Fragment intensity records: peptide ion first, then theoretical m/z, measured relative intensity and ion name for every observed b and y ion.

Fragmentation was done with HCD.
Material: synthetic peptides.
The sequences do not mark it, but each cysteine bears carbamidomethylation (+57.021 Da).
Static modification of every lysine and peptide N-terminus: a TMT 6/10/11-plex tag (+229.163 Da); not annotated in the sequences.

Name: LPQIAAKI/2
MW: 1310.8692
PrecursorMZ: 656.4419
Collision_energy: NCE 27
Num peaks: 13
343.2543 100 b1
440.3070 1 b2
485.3184 23 y7++
489.3598 4 y2
560.3969 5 y3
568.3656 2 b3
590.8945 18 b7++
631.4340 10 y4
681.4497 5 b4
744.5181 6 y5
752.4868 3 b5
823.5239 2 b6
969.6295 69 y7

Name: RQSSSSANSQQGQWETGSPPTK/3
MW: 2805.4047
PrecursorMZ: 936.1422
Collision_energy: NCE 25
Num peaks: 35
287.6917 3 y3++
336.2181 52 y4++
376.2757 6 y1
379.7341 3 y5++
386.2713 2 b1
477.3234 3 y2
514.3299 2 b2
567.7887 2 b9++
574.3762 18 y3
601.3619 2 b3
616.3297 5 y9++
631.8180 5 b10++
671.4290 100 y4
688.3940 2 b4
695.8472 9 b11++
708.8697 3 y11++
758.4610 14 y5
788.3873 34 b13++
815.4824 25 y6
881.4269 18 b14++
916.5301 34 y7
945.9482 43 b15++
996.4720 29 b16++
1024.9828 22 b17++
1045.5728 17 y8
1047.5381 5 b8
1068.4988 83 b18++
1117.0251 3 b19++
1134.5701 3 b9
1216.0754 3 b21++
1231.6520 12 y9
1262.6287 5 b10
1390.6873 6 b11
1416.7321 3 y11
1575.7673 3 b13

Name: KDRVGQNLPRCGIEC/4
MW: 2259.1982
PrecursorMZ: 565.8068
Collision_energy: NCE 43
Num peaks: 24
179.0485 100 y1
286.8569 4 b3+++
294.2177 3 b1++
308.0911 3 y2
338.8869 2 b5+++
351.7312 20 b2++
381.5731 6 b6+++
419.5874 32 b7+++
429.7817 7 b3++
457.2820 14 b8+++
489.6330 4 b9+++
507.8267 8 b5++
541.6667 13 b10+++
571.8560 9 b6++
587.4281 3 b1
595.0103 9 b11+++
614.0174 33 b12+++
628.8774 40 b7++
651.7121 8 b13+++
685.4194 29 b8++
694.7263 5 b14+++
733.9458 4 b9++
891.3812 13 y7
920.5225 2 b12++

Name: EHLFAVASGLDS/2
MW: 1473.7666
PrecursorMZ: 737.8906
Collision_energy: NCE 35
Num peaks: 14
106.0499 4 y1
221.0768 32 y2
359.2128 18 b1
463.7685 71 b6++
496.2717 96 b2
499.2870 32 b7++
542.8030 7 b8++
571.3138 4 b9++
609.3558 93 b3
756.4242 64 b4
827.4613 100 b5
926.5297 39 b6
997.5668 18 b7
1141.6204 4 b9

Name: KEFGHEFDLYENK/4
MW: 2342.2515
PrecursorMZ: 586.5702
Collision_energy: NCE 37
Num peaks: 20
353.2113 15 b5+++
358.7390 2 b2++
376.2757 20 y1
396.2256 24 b6+++
432.2732 3 b3++
445.2484 9 b7+++
460.7839 23 b4++
483.5907 92 b8+++
490.3187 42 y2
521.2853 3 b9+++
529.3134 42 b5++
593.8347 30 b6++
619.3613 40 y3
667.3689 7 b7++
724.8824 100 b8++
781.4244 11 b9++
782.4246 24 y4
895.5087 3 y5
920.5605 2 b4
1010.5356 2 y6

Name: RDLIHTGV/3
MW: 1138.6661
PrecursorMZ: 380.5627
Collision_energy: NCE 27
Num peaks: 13
118.0863 9 y1
175.1077 17 y2
251.1528 10 b2++
276.1554 10 y3
307.6948 5 b3++
364.2368 26 b4++
413.2143 2 y4
432.7663 100 b5++
483.2901 9 b6++
501.2982 2 b2
511.8009 27 b7++
614.3823 1 b3
727.4664 8 b4

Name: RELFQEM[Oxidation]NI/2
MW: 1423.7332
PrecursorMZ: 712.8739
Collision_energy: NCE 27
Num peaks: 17
246.1448 18 y2
386.2713 10 b1
388.2368 4 b4++
393.1802 15 y3
452.2661 10 b5++
515.3139 12 b2
516.7874 53 b6++
522.2228 7 y4
590.3051 50 b7++
628.3979 15 b3
647.3266 100 b8++
650.2814 6 y5
775.4664 12 b4
797.3498 5 y6
903.5250 14 b5
1032.5675 15 b6
1179.6029 10 b7